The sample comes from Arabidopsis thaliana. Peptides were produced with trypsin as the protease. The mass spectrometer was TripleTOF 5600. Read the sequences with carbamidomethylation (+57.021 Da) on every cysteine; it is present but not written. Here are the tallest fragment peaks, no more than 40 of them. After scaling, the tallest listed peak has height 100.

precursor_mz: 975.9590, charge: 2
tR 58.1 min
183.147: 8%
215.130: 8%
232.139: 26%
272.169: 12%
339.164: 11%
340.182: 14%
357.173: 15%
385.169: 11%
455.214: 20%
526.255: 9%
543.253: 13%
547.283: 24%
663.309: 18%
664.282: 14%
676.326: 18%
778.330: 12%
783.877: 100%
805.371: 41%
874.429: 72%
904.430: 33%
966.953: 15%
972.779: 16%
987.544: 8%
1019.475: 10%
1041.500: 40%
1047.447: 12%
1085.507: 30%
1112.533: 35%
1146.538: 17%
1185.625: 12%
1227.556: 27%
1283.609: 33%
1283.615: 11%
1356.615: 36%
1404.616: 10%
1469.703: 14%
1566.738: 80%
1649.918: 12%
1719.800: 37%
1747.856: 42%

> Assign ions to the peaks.
y2+ (232.14), b4+ (385.17), internal PIED (455.21), y5+ (547.28), internal PIEDAH (663.31), y6+ (676.33), y14++ (783.88), y7+ (805.37), y8+ (904.43), p-H2O++ (966.95), y9+ (1041.50), y10+ (1112.53), b11+ (1146.54), y11+ (1227.56), y12+ (1356.62), b13+ (1404.62), y13+ (1469.70), y14+ (1566.74), b16+ (1719.80)

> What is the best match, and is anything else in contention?
1. (pyro)-QSSVPIEDAHVEESLDGR: 0.99

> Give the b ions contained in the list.
b4, b11, b13 and b16.